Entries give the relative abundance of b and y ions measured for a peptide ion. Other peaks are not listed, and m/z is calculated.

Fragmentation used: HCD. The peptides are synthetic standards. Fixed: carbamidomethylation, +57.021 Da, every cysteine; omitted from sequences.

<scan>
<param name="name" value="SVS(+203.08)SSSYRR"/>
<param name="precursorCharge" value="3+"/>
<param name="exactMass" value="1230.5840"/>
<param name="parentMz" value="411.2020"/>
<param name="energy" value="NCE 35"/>
<mzs>175.119 187.108 291.161 334.677 378.193 755.379</mzs>
<intensities>100 98 5 5 18 7</intensities>
<annotation>"y1+" "b2+" "y4++" "y5++" "y6++" "y6+"</annotation>
</scan>

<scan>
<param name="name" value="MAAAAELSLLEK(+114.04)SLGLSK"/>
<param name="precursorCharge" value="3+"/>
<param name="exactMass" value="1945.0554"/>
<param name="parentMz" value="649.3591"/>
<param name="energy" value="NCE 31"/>
<mzs>147.113 203.085 234.145 274.122 345.159 347.229 404.250 416.196 423.756 488.277 517.334 544.819 545.239 601.361 604.366 644.877 658.323 701.419 745.355 765.940 801.459 836.978 846.504 858.439 872.496 908.015 971.523 975.547 1088.631 1201.715 1288.747 1401.831 1530.874</mzs>
<intensities>9 100 36 58 15 11 38 5 5 5 16 17 5 7 40 16 4 21 4 18 44 37 32 2 71 37 1 55 46 19 38 11 3</intensities>
<annotation>"y1+" "b2+" "y2+" "b3+" "b4+" "y3+" "y4+" "b5+" "y7++" "y8++" "y5+" "y9++" "b6+" "y10++" "y6+" "y11++" "b7+" "y12++" "b8+" "y13++" "y14++" "y15++" "y7+" "b9+" "y16++" "y17++" "b10+" "y8+" "y9+" "y10+" "y11+" "y12+" "y13+"</annotation>
</scan>

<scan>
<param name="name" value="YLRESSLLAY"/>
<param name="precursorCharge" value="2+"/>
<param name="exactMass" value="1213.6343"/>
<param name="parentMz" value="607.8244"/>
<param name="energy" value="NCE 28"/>
<mzs>182.081 253.118 366.202 425.227 433.256 481.769 517.287 562.298 649.330 736.362 849.446 938.494 962.531 1033.568</mzs>
<intensities>56 53 3 9 5 12 5 2 2 9 77 2 100 56</intensities>
<annotation>"y1+" "y2+" "y3+" "b7++" "b3+" "b8++" "b9++" "b4+" "b5+" "b6+" "b7+" "y8+" "b8+" "b9+"</annotation>
</scan>

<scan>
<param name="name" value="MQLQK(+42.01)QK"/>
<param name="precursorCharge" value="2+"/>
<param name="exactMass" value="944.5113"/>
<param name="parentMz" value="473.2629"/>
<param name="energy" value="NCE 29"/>
<mzs>147.113 260.106 275.171 343.713 373.190 407.743 445.277 501.249 573.336 671.354 686.420 814.478</mzs>
<intensities>11 52 6 2 7 3 26 2 24 2 100 18</intensities>
<annotation>"y1+" "b2+" "y2+" "y5++" "b3+" "y6++" "y3+" "b4+" "y4+" "b5+" "y5+" "y6+"</annotation>
</scan>

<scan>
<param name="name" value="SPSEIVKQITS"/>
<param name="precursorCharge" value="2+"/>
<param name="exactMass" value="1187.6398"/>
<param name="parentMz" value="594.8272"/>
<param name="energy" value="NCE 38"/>
<mzs>106.050 185.092 207.098 272.124 320.182 401.167 435.240 448.240 514.251 551.311 576.335 613.319 675.404 741.414 788.488 869.473 917.530 982.557 1004.562</mzs>
<intensities>16 100 60 25 1 59 5 6 36 1 26 20 12 8 4 17 2 4 5</intensities>
<annotation>"y1+" "b2+" "y2+" "b3+" "y3+" "b4+" "b8++" "y4+" "b5+" "y10++" "y5+" "b6+" "y6+" "b7+" "y7+" "b8+" "y8+" "b9+" "y9+"</annotation>
</scan>

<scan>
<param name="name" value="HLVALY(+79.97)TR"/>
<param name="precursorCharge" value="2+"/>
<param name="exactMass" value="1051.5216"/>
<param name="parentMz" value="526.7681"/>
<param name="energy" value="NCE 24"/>
<mzs>175.119 251.150 276.167 350.219 421.256 458.239 519.196 534.340 632.280 703.317 777.370 802.386 915.470</mzs>
<intensities>3 82 1 21 6 2 6 4 9 42 1 100 21</intensities>
<annotation>"y1+" "b2+" "y2+" "b3+" "b4+" "y7++" "y3+" "b5+" "y4+" "y5+" "b6+" "y6+" "y7+"</annotation>
</scan>

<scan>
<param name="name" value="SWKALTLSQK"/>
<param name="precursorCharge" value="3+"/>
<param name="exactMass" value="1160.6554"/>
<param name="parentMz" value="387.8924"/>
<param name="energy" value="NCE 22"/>
<mzs>147.113 181.605 238.147 274.119 275.171 288.671 293.671 344.195 362.203 400.737 402.214 444.779 473.251 475.287 537.819 576.335 586.335 687.382 689.419 760.456 800.466</mzs>
<intensities>9 3 17 21 6 16 6 20 100 2 4 54 19 74 26 43 25 25 4 10 2</intensities>
<annotation>"y1+" "y3++" "y4++" "b2+" "y2+" "y5++" "b5++" "b6++" "y3+" "b7++" "b3+" "y8++" "b4+" "y4+" "y9++" "y5+" "b5+" "b6+" "y6+" "y7+" "b7+"</annotation>
</scan>

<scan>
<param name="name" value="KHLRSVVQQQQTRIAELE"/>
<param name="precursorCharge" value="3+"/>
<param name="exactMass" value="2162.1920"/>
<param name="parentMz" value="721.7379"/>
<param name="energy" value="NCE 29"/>
<mzs>148.060 261.145 266.161 361.227 379.245 410.761 461.224 474.791 538.820 602.849 666.878 717.402 730.409 795.453 820.515 831.457 851.995 887.513 892.984 948.574 949.526 952.035 959.516 1008.577 1018.056 1076.632 1087.574 1215.633 1343.691</mzs>
<intensities>44 35 4 8 2 13 2 23 16 11 6 2 4 10 14 14 6 21 3 12 19 100 17 17 21 4 12 6 2</intensities>
<annotation>"y1+" "y2+" "b2+" "b6++" "b3+" "b7++" "y4+" "b8++" "b9++" "b10++" "b11++" "b12++" "y6+" "b13++" "b7+" "y7+" "b14++" "b15++" "y15++" "b8+" "y16++" "b16++" "y8+" "b17++" "y17++" "b9+" "y9+" "y10+" "y11+"</annotation>
</scan>

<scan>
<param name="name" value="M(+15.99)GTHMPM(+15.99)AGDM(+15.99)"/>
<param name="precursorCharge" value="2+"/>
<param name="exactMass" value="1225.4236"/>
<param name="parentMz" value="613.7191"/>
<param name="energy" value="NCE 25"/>
<mzs>166.053 205.064 281.080 306.112 338.102 409.139 409.653 443.171 445.172 473.683 531.196 556.174 574.211 653.227 671.264 784.267 818.299 889.336 921.326 946.358 1022.374 1061.385 1079.396</mzs>
<intensities>100 4 55 2 48 41 12 12 7 5 57 7 55 36 3 6 47 55 3 39 2 73 5</intensities>
<annotation>"y1+" "b2+" "y2+" "b3+" "y3+" "y4+" "b7++" "b4+" "b8++" "b9++" "b10++" "y5+" "b5+" "y6+" "b6+" "y7+" "b7+" "b8+" "y8+" "b9+" "y9+" "b10+" "y10+"</annotation>
</scan>

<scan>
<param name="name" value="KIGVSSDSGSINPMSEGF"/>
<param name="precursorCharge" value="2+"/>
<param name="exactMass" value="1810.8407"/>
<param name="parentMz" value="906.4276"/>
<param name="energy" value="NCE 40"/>
<mzs>166.086 223.108 242.186 299.208 352.150 398.276 439.182 459.730 485.308 572.340 621.820 667.276 687.367 774.399 795.377 831.421 918.453 1031.537 1145.580</mzs>
<intensities>100 86 9 7 6 26 11 2 12 7 7 28 29 10 3 13 60 31 67</intensities>
<annotation>"y1+" "y2+" "b2+" "b3+" "y3+" "b4+" "y4+" "b10++" "b5+" "b6+" "b13++" "y6+" "b7+" "b8+" "b16++" "b9+" "b10+" "b11+" "b12+"</annotation>
</scan>

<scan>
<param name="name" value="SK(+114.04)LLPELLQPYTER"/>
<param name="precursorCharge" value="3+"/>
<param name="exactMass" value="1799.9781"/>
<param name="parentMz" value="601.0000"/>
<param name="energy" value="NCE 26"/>
<mzs>175.119 330.177 333.166 391.724 397.196 405.209 443.261 448.266 453.738 504.808 556.345 568.273 568.837 623.327 665.325 782.441 793.384 895.525 906.468 1008.609 1019.552 1136.667</mzs>
<intensities>1 2 21 2 2 3 3 12 1 8 14 4 2 7 100 22 23 42 5 13 1 6</intensities>
<annotation>"y1+" "b2+" "y5++" "b6++" "y6++" "y3+" "b3+" "b7++" "y7++" "b8++" "b4+" "y4+" "b9++" "y10++" "y5+" "b6+" "y6+" "b7+" "y7+" "b8+" "y8+" "b9+"</annotation>
</scan>

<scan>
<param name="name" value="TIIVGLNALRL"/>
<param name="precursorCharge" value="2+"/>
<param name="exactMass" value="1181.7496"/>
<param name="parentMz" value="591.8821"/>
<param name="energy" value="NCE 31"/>
<mzs>215.139 288.203 328.223 401.287 427.292 428.274 472.324 484.816 586.367 699.451 756.473 855.541 968.625</mzs>
<intensities>81 5 35 5 3 3 4 5 16 13 100 72 60</intensities>
<annotation>"b2+" "y2+" "b3+" "y3+" "b4+" "y8++" "y4+" "y9++" "y5+" "y6+" "y7+" "y8+" "y9+"</annotation>
</scan>